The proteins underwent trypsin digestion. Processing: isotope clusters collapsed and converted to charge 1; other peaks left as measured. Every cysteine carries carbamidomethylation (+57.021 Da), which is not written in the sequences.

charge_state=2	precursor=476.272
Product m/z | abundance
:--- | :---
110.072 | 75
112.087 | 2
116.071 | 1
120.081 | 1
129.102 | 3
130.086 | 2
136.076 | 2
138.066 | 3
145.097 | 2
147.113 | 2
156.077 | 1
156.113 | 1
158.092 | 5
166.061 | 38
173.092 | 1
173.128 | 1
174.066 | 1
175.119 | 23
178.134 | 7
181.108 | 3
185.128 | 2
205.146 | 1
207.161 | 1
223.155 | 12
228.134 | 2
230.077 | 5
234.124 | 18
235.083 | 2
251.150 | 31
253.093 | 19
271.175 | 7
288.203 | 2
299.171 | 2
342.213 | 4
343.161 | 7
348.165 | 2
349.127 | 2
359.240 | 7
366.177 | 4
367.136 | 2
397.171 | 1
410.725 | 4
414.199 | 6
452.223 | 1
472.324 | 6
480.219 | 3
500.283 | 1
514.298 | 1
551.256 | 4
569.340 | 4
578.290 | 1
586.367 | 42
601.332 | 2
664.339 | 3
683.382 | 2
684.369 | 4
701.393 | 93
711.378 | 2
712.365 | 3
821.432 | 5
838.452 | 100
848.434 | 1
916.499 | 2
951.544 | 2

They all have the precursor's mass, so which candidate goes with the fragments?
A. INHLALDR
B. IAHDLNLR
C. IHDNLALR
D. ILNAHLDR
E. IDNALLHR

Best fit: C

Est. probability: 99%
Fragment ions: imm(H) at 110.072; imm(R-NH3) at 112.087; y1-NH3 at 158.092; y1 at 175.119; internal LA at 185.128; a2 at 223.155; internal NL at 228.134; internal DN at 230.077; b2 at 251.150; internal HD at 253.093; y2-NH3 at 271.175; y2 at 288.203; internal NLA at 299.171; y3-NH3 at 342.213; internal DNL at 343.161; b3-H2O at 348.165; y3 at 359.240; b3 at 366.177; internal HDN at 367.136; y7-H2O++ at 410.725; internal DNLA at 414.199; a4 at 452.223; y4 at 472.324; b4 at 480.219; y5-NH3 at 569.340; y5 at 586.367; b6 at 664.339; y6-H2O at 683.382; y6-NH3 at 684.369; y6 at 701.393; y7-NH3 at 821.432; y7 at 838.452